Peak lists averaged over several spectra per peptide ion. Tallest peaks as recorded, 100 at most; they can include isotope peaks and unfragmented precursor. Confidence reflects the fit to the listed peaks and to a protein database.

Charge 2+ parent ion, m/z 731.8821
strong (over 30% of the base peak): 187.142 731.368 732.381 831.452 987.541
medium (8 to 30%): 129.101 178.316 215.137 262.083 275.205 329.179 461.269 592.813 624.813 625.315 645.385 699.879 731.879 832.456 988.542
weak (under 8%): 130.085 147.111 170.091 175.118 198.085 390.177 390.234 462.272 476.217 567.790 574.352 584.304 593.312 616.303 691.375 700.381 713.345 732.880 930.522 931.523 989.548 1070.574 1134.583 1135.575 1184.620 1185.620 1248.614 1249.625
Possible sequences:
* TLNM(+15.99)GVGEAIADKK	confident
Mods: oxidation on M4
Theoretical neutral mass: 1461.7497 Da
From protein: Large ribosomal subunit protein uL5 (rplE, P62399)
Protein positions: 35-48
Residues the ladder does not order: T1-L2, G7-E8
Peak annotations: 147.111 y1 +K | 275.205 y2 +K | 390.234 y3 +D | 461.269 y4 +A | 574.352 y5 +I | 645.385 y6 +A | 831.452 y8 +GE | 930.522 y9 +V | 987.541 y10 +G | 1134.583 y11 +M(+15.99) | 567.790 y11(2+) | 1248.614 y12 +N | 624.813 y12(2+) | 215.137 b2 +TL | 329.179 b3 +N | 476.217 b4 +M(+15.99) | 129.101 y1-H2O | 130.085 y1-NH3 | 1070.574 y11-CH4SO | 1184.620 y12-CH4SO | 592.813 y12-CH4SO(2+) | 616.303 y12-NH3(2+) | 187.142 a2 | 699.879 precursor-CH4SO(2+) | 731.879 precursor(2+) | 262.083 internal-NM(+15.99) | 462.272 y4 M+1 | 593.312 y12-CH4SO(2+) M+1 | 625.315 y12(2+) M+1 | 700.381 precursor-CH4SO(2+) M+1 | 832.456 y8 M+1 | 931.523 y9 M+1 | 988.542 y10 M+1 | 989.548 y10 M+2 | 1135.575 y11 M+1 | 1185.620 y12-CH4SO M+1 | 1249.625 y12 M+1

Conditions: Derived from Escherichia coli. Method used for fragmentation: HCD.